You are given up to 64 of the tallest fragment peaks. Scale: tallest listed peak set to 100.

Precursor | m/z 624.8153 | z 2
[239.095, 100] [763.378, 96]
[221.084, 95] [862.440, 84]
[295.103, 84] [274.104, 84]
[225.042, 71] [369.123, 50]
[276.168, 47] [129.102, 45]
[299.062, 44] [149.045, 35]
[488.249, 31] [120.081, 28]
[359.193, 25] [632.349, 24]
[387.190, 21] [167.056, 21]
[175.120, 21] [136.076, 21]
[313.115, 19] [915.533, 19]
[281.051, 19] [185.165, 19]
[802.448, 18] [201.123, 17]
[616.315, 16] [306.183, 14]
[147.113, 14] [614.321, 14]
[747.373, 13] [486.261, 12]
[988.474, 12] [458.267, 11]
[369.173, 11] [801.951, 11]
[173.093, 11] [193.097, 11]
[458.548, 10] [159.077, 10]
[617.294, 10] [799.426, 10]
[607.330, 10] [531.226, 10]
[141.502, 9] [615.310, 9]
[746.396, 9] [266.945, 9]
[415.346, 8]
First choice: TGDIVFQPDTR (99%)
Modified residues: none; Chemical formula: C54H85N15O19; Calculated monoisotopic mass: 1247.6146 Da; Mass error: +1.1 ppm; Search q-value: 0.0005; Measured neutral mass: 1247.616 Da; Residues whose order the peaks leave open: T1-G2, F6-Q7, P8-D9
Fragment annotation: 120.081 -> F immonium, 159.077 -> b_2+, 175.120 -> y_1+, 274.104 -> b_3+, 276.168 -> y_2+, 359.193 -> a_4+, 387.190 -> b_4+, 486.261 -> b_5+, 488.249 -> y_4+, 615.310 -> b_6-H2O+, 763.378 -> y_6+, 862.440 -> y_7+

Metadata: Proteins were subjected to digestion with trypsin. The peptide ions were fragmented by HCD; the mass spectrometer was LTQ Orbitrap Elite.